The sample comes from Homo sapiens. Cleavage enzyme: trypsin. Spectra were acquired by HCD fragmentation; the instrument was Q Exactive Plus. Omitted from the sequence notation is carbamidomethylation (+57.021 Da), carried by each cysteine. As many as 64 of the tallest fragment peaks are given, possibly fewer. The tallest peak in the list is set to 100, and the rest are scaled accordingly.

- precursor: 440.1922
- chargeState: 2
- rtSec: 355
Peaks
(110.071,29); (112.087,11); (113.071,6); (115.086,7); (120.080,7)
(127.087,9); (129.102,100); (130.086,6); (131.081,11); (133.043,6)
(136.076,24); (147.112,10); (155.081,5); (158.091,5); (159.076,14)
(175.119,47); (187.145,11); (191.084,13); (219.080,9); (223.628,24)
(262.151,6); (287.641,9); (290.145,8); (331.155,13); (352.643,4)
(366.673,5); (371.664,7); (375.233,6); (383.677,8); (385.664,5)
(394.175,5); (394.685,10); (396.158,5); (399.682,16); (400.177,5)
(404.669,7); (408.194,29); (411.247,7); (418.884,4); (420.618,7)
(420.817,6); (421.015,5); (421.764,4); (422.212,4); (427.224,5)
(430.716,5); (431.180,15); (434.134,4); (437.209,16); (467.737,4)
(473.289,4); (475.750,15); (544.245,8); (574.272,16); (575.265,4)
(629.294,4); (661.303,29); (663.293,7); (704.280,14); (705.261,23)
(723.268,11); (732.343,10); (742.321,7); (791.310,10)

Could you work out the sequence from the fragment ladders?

A neutral mass of 878.370 Da follows from the precursor at m/z 440.1922 with charge 2+.

y series, C-terminal residue first, counted from water plus a proton (19.018):
y1 175.119: +156.101 = R
y2 290.145: +115.026 = D
y3 437.209: +147.064 = F
y4 574.272: +137.063 = H
y5 661.303: +87.031 = S
y6 732.343: +71.040 = A
Final y -> MH+: 147.03 = M(+15.99)

b fragments, read from the N-terminus, starting with one proton (1.007):
b2 219.080: +218.073 = a gap (could be A + M(+15.99), or M + S, in either order)
b(n) 705.261: +486.181 = residues left unassigned
Beyond the last b ion, up to the whole peptide (MH+, less water): 156.11 = R

Record: peptide M(ox)ASHFDR, matched; mass 878.370 Da, calculated.

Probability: 0.99
Ions assigned: immonium H = 110.071; immonium R-NH3 = 112.087; immonium F = 120.080; b2-CH4SO = 155.081; y1-NH3 = 158.091; y1 = 175.119; a2 = 191.084; b2 = 219.080; y4²⁺ = 287.641; y2 = 290.145; y5²⁺ = 331.155; y6²⁺ = 366.673; parent-CH4SO²⁺ = 408.194; parent-H2O²⁺ = 431.180; y3 = 437.209; y4 = 574.272; y5 = 661.303; b6 = 705.261; y6 = 732.343